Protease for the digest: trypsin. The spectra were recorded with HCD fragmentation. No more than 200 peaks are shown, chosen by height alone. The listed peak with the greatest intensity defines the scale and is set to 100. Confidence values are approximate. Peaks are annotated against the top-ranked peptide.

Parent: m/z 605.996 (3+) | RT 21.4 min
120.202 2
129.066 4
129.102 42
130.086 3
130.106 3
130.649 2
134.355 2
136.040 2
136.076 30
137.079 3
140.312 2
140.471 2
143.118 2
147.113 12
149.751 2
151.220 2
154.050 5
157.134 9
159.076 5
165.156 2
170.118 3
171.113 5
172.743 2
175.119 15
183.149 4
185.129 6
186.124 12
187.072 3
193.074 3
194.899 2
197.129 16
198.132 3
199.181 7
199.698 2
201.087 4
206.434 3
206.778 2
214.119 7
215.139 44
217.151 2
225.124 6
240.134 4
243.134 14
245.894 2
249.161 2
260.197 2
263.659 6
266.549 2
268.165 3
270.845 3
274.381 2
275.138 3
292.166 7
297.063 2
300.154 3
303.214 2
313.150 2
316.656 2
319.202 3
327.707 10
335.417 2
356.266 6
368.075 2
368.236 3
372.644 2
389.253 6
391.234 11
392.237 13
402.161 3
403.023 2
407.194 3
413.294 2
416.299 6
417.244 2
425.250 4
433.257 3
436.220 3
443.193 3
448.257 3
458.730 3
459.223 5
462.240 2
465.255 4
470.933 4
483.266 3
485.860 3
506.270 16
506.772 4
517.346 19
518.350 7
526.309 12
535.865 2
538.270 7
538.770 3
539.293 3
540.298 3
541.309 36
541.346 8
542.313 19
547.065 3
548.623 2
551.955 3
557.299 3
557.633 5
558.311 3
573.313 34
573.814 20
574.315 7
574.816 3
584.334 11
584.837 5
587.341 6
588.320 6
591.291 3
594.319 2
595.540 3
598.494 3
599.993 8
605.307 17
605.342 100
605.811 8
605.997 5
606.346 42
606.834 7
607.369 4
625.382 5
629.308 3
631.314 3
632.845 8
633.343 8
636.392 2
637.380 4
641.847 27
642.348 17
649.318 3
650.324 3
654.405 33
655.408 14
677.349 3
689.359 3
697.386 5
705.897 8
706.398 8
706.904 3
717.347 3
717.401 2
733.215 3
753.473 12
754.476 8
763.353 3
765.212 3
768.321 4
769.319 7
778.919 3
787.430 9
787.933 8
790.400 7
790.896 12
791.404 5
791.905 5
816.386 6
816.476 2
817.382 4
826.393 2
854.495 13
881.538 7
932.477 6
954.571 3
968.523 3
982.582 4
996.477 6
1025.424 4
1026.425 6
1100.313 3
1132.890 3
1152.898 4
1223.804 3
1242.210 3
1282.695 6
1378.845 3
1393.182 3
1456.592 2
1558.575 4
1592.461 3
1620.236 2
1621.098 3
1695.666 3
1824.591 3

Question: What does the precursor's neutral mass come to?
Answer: 1814.966 Da, found by subtracting 1.00728 from the m/z and multiplying the difference by 3.

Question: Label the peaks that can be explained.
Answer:
147.113 → y1+ +K
303.214 → y2+ +R
416.299 → y3+ +L
517.346 → y4+ +T
654.405 → y5+ +H
327.707 → y5++
753.473 → y6+ +V
881.538 → y7+ +Q
982.582 → y8+ +T
584.334 → y10++ +AN
1282.695 → y11+ +D
641.847 → y11++
705.897 → y12++ +K
470.933 → y12+++
787.430 → y13++ +Y
243.134 → b2+ +EI
649.318 → b5+ +YKD
650.324 → b11++
129.102 → y1-H2O+
130.086 → y1-NH3+
636.392 → y5-H2O+
637.380 → y5-NH3+
368.236 → y6-H2O++
632.845 → y11-H2O++
697.386 → y12-NH3++
778.919 → y13-NH3++
225.124 → b2-H2O+
631.314 → b5-H2O+
816.386 → b7-H2O+
459.223 → b8-H2O++
215.139 → a2+
599.993 → p-H2O+++
605.997 → p+++
402.161 → int DANT
407.194 → int YKD
136.076 → imm Y
130.106 → y1-H2O+ M+1
137.079 → imm Y M+1
518.350 → y4+ M+1
584.837 → y10++ M+1
633.343 → y11-H2O++ M+1
642.348 → y11++ M+1
655.408 → y5+ M+1
706.398 → y12++ M+1
706.904 → y12++ M+2
754.476 → y6+ M+1
787.933 → y13++ M+1
817.382 → b7-H2O+ M+1

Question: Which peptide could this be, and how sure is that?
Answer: EIYKDANTQVHTLRK
Confidence: 99%
Not ruled out: none